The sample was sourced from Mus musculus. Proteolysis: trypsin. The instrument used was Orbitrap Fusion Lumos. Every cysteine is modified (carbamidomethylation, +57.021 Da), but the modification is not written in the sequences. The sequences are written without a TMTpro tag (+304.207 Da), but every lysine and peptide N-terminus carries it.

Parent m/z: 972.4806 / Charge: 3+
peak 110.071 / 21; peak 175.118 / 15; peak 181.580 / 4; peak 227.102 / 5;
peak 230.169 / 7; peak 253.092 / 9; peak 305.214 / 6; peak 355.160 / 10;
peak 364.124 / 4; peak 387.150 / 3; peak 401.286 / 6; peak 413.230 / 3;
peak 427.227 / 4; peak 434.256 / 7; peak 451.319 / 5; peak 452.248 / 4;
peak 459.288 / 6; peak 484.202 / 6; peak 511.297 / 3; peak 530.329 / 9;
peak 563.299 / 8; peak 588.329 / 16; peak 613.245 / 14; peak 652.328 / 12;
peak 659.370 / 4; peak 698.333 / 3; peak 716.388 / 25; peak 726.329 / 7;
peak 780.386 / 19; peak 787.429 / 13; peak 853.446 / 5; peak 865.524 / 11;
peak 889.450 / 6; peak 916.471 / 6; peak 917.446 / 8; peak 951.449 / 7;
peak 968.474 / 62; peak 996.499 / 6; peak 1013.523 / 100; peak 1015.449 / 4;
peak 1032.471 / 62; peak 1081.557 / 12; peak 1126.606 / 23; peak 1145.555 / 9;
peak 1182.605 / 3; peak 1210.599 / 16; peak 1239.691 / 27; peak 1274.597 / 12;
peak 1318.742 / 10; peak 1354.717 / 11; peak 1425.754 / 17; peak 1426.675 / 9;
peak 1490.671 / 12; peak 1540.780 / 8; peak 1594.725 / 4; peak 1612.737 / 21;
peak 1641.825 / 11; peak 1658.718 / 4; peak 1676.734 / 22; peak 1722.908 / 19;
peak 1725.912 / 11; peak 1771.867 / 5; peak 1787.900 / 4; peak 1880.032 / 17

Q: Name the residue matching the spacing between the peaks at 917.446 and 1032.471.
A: The match is aspartate (D): gap 115.025, residue mass 115.027.

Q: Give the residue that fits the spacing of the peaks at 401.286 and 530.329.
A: They sit 129.043 apart, and that matches glutamate (E) (residue mass 129.043).

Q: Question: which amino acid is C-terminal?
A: Arginine (R).

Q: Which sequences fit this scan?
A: M[Oxidation]AEQHDLETDADLLPEQEEIIR, secure, 99%

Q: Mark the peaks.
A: 110.071 is immonium H; 175.118 is y1; 227.102 is internal PE; 253.092 is internal HD; 305.214 is whole tag; 355.160 is internal PEQ; 387.150 is internal EQE; 401.286 is y3; 452.248 is b1; 459.288 is b2-CH4SO; 484.202 is internal PEQE; 530.329 is y4; 588.329 is b3-CH4SO; 613.245 is internal PEQEE; 652.328 is b3; 659.370 is y5; 716.388 is b4-CH4SO; 726.329 is internal PEQEEI; 780.386 is b4; 787.429 is y6; 853.446 is b5-CH4SO; 889.450 is a5; 916.471 is y7; 917.446 is b5; 968.474 is b6-CH4SO; 996.499 is y8-NH3; 1013.523 is y8; 1015.449 is b6-NH3; 1032.471 is b6; 1081.557 is b7-CH4SO; 1126.606 is y9; 1145.555 is b7; 1210.599 is b8-CH4SO; 1239.691 is y10; 1274.597 is b8; 1354.717 is y11; 1425.754 is y12; 1426.675 is b10-CH4SO; 1490.671 is b10; 1540.780 is y13; 1612.737 is b12-CH4SO; 1641.825 is y14; 1658.718 is b12-H2O; 1676.734 is b12

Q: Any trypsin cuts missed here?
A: Zero missed sites.

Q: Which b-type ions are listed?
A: b1, b3, b4, b5, b6, b7, b8, b10 and b12.

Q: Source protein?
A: Proteasome adapter and scaffold protein ECM29 (Ecpas, Q6PDI5), residues 766 to 787.

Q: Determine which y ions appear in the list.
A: y1, y3, y4, y5, y6, y7, y8, y9, y10, y11, y12, y13 and y14.